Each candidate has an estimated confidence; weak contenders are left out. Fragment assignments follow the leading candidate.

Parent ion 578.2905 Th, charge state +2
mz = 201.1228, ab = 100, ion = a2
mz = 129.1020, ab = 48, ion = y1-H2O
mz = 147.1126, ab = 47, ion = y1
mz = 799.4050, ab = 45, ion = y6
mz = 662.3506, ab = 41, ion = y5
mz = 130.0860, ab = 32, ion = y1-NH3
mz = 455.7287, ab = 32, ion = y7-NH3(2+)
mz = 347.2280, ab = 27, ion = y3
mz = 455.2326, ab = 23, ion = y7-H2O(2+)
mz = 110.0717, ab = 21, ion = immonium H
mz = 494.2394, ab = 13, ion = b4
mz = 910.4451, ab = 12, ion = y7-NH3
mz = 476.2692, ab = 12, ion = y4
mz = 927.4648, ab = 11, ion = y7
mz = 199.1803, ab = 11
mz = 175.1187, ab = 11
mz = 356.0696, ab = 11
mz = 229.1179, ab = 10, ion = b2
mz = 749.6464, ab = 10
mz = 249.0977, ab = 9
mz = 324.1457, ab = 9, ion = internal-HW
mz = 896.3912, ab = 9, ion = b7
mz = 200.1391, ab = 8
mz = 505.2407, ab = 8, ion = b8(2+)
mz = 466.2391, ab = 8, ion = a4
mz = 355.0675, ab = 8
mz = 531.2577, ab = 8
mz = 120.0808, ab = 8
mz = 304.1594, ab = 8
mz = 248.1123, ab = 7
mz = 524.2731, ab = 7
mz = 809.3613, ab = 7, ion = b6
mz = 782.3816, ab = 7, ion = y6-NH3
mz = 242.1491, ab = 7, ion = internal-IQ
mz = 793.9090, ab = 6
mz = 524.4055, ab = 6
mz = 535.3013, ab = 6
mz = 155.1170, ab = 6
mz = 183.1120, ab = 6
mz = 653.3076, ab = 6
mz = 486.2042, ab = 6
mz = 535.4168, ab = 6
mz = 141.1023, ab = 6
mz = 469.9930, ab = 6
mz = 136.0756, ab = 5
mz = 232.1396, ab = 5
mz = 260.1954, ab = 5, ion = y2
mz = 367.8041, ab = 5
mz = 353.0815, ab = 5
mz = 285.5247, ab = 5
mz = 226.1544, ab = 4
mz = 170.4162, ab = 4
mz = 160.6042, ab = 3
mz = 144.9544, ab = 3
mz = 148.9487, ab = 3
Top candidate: DIQHWESLK
Match confidence: 0.99
Formula: C52H78N14O16; Theoretical neutral mass: 1154.5720 Da; Intensity explained: 72%; Cleavages seen: 7 of 8; Protein match: Ribonucleoside-diphosphate reductase subunit M2 (RRM2, P31350); Species: Homo sapiens; Residues the ladder does not order: D1-I2

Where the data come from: Species of origin: Homo sapiens. The protein sample was treated with trypsin for digestion. Method used for fragmentation: HCD.